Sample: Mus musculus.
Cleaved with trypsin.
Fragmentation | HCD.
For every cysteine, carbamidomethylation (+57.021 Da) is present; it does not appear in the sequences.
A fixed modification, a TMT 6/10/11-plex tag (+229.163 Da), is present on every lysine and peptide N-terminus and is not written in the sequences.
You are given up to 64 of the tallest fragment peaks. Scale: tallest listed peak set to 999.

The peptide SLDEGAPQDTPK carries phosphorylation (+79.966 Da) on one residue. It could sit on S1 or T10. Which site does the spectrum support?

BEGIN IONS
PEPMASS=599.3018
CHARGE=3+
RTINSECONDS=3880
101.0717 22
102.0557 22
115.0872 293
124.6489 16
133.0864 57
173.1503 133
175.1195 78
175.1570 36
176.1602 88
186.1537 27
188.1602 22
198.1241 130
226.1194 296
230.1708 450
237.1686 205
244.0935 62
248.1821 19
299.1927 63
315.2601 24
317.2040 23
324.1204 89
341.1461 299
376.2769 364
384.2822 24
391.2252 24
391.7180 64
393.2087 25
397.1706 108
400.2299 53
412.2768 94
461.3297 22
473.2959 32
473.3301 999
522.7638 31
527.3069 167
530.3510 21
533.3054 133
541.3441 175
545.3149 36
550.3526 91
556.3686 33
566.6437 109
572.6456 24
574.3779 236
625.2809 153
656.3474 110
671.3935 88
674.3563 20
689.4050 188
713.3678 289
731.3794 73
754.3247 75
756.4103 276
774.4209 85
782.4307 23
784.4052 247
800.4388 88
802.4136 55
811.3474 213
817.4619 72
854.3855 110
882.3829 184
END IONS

Modified at S1: S[Phospho]LDEGAPQDTPK. What is seen for y3 at 574.3779, y4 at 689.4050 and b5 at 811.3474 fits S1 and does not fit T10.

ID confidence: firm
Explained peaks: 101.0717 (Imm-Q) | 102.0557 (Imm-E) | 198.1241 (internal-PQ-CO) | 226.1194 (internal-PQ) | 230.1708 (cleaved tag) | 237.1686 (y2^2) | 244.0935 (internal-QD) | 341.1461 (internal-PQD) | 376.2769 (y1) | 397.1706 (b1) | 400.2299 (y5-H2O^2) | 412.2768 (b2-H3PO4) | 473.3301 (y2) | 527.3069 (b3-H3PO4) | 556.3686 (y3-H2O) | 566.6437 (p-H3PO4^3) | 574.3779 (y3) | 625.2809 (b3) | 656.3474 (b4-H3PO4) | 671.3935 (y4-H2O) | 689.4050 (y4) | 713.3678 (b5-H3PO4) | 754.3247 (b4) | 784.4052 (b6-H3PO4) | 800.4388 (y5-NH3) | 811.3474 (b5) | 817.4619 (y5) | 854.3855 (a6) | 882.3829 (b6)